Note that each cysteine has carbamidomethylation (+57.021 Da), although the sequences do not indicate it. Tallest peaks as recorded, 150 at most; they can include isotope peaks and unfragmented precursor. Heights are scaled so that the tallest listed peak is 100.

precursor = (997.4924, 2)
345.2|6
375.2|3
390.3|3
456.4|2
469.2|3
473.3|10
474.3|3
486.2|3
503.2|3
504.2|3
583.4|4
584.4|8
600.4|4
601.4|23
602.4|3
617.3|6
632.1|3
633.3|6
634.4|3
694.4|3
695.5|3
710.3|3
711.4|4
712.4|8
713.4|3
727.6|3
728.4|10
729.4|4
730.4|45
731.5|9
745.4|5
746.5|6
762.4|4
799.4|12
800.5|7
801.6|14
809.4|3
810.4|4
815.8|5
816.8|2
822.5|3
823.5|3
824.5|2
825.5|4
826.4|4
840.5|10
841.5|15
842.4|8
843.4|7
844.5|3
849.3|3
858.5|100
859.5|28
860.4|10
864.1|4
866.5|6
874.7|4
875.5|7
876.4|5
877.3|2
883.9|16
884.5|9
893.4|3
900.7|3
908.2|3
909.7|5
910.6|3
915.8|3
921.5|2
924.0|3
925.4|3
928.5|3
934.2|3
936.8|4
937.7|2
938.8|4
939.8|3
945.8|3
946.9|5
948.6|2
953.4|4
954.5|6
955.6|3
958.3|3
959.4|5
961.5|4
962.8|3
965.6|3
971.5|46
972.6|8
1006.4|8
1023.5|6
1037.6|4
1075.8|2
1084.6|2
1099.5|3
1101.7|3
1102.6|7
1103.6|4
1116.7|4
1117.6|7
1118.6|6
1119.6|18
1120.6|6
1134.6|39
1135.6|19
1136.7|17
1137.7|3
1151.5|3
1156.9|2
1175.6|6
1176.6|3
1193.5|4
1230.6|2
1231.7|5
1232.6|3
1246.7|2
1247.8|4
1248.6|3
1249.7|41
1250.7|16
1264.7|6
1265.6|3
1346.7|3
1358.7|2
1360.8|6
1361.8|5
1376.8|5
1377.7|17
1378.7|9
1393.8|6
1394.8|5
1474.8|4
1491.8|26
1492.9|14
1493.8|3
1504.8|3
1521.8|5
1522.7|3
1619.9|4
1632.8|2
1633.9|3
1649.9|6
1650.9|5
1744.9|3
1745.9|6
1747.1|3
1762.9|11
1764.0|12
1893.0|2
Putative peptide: INFQNQDYIQEQQIGR
How sure: very strong, 99%
PTMs: none | Monoisotopic mass: 1992.9654 Da | Explained intensity: 65% | Bonds covered: 13 of 15 | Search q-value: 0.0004 | Protein match: ABC3 transporter permease C-terminal domain-containing protein (mhp452, Q600K3)
Identified fragments: 345.2 is y3, 375.2 is b3, 473.3 is y4, 474.3 is y4 isotope, 503.2 is b4, 584.4 is y5-NH3, 601.4 is y5, 602.4 is y5 isotope, 617.3 is b5, 712.4 is y6-H2O, 728.4 is b6-NH3, 729.4 is b6-NH3 isotope, 730.4 is y6, 731.5 is y6 isotope, 745.4 is b6, 801.6 is y13-H2O 2+, 840.5 is y7-H2O, 841.5 is y7-NH3, 858.5 is y7, 859.5 is y7 isotope, 860.4 is b7, 883.9 is y14 2+, 971.5 is y8, 972.6 is y8 isotope, 1023.5 is b8, 1116.7 is y9-H2O, 1117.6 is y9-NH3, 1119.6 is b9-NH3, 1120.6 is b9-NH3 isotope, 1134.6 is y9, 1135.6 is y9 isotope, 1231.7 is y10-H2O, 1246.7 is b10-H2O, 1249.7 is y10, 1250.7 is y10 isotope, 1264.7 is b10, 1265.6 is b10 isotope, 1377.7 is y11, 1378.7 is y11 isotope, 1393.8 is b11, 1394.8 is b11 isotope, 1474.8 is y12-NH3, 1491.8 is y12, 1492.9 is y12 isotope, 1504.8 is b12-NH3, 1521.8 is b12, 1522.7 is b12 isotope, 1619.9 is y13, 1632.8 is b13-NH3, 1649.9 is b13, 1650.9 is b13 isotope, 1744.9 is b14-H2O, 1745.9 is b14-NH3, 1747.1 is b14-NH3 isotope, 1762.9 is b14, 1764.0 is b14 isotope

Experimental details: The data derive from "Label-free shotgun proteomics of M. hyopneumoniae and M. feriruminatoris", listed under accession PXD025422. The study covers Mesomycoplasma hyopneumoniae 232 and Mycoplasma feriruminatoris. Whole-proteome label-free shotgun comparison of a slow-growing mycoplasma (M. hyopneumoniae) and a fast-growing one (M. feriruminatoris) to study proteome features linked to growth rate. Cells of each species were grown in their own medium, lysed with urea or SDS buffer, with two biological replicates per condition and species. Washed cell pellets lysed in urea or SDS (FASP) buffer, reduced, alkylated, digested with Lys-C then trypsin, C18 desalted; nanoLC C18 120 min gradient on LTQ-Orbitrap Velos Pro, positive DDA top-20 CID. The sample: strain: 232; material: cells; medium: Hayflick medium without glucose with 0.5% sodium pyruvate; time: 48 h growth. Protease for the digest: trypsin. Instrument: LTQ Orbitrap Velos, CID. Fragment masses are of low resolution, good to about 0.5 m/z.